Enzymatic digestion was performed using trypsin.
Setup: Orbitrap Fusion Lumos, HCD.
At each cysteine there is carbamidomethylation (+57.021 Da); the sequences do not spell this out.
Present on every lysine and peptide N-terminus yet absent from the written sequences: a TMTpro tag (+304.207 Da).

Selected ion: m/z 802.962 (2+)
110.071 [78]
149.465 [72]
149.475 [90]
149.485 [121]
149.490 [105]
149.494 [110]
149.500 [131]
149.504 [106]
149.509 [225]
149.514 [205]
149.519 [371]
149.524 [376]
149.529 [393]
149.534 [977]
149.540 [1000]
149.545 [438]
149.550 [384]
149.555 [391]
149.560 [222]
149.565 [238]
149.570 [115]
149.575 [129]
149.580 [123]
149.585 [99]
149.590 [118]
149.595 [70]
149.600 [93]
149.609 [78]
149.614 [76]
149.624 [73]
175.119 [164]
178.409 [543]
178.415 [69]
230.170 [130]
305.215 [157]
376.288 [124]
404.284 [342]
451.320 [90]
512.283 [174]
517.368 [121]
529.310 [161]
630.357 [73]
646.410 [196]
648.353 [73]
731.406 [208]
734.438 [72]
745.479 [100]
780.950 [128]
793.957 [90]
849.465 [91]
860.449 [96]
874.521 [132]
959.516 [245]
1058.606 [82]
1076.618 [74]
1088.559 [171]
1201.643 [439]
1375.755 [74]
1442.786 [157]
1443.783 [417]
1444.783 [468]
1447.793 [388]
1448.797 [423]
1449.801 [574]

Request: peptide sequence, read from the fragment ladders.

Taking the precursor at m/z 802.962 with its charge of 2+, we get a neutral mass of 1603.909 Da.

Reading the y ions from the C-terminus, with water plus a proton (19.018) as the start:
y1 175.119: +156.101 = R
y? 529.310: +354.191 = a gap, not read here
y? 630.357: +101.047 = T
y? 731.406: +101.049 = T
y? 860.449: +129.043 = E
y? 959.516: +99.067 = V
y? 1088.559: +129.043 = E
y? 1201.643: +113.084 = L/I
MH+ exceeds the last y ion by 403.27, corresponding to V with the terminal +304.21

From the N-terminus, the b series, with one proton (1.007) as its origin:
b1 404.284: +403.277 = V with the terminal +304.21
b2 517.368: +113.084 = L/I
b3 646.410: +129.042 = E
b4 745.479: +99.069 = V
b5 874.521: +129.042 = E
b7 1076.618: +202.097 = a gap (could be A + M, or T + T, in either order)

Result: VLEVETT[354.191]R, incomplete where a mass is shown. Leu and Ile weigh the same, so both are written L.

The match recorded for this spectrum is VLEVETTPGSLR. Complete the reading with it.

354.191 Da is PGSL, whose residues add up to 354.190.
Whole peptide: calculated 1603.911 Da, measured 1603.909.

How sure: 99%
Marked peaks: {"y1": 175.119, "cleaved tag": 305.215, "a1": 376.288, "b1": 404.284, "y5-NH3": 512.283, "b2": 517.368, "y5": 529.310, "y6": 630.357, "b3": 646.410, "y7": 731.406, "b4": 745.479, "parent-H2O++": 793.957, "y8": 860.449, "b5": 874.521, "y9": 959.516, "b7-H2O": 1058.606, "b7": 1076.618, "y10": 1088.559, "y11": 1201.643}